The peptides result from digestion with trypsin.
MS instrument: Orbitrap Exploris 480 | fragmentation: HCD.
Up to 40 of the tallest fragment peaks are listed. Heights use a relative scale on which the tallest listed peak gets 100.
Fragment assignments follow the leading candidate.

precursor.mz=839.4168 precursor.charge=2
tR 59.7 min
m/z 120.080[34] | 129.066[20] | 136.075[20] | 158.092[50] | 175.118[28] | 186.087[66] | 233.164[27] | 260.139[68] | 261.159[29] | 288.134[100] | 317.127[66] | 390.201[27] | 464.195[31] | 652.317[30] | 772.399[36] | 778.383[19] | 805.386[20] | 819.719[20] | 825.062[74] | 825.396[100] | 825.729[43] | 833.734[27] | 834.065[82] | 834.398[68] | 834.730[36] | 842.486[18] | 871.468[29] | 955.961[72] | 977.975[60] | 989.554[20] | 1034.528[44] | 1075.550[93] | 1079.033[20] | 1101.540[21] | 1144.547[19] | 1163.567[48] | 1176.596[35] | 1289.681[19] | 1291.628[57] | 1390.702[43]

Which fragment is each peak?
Y immonium	136.075
y1-17	158.092
y1	175.118
a2	260.139
b2	288.134
y6	772.399
y7	871.468
y8	1034.528
y9	1163.567
y10	1291.628
y11	1390.702

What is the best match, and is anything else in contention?
TWVQEYVSLYYAR (high)

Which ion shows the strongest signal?
mz=288.134; ion=b2; description=the first 2 residues (TW), charge 1+

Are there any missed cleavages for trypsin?
No, none.

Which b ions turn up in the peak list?
b2.

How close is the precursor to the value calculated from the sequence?
Theoretical m/z 839.4172; mass error -0.5 ppm.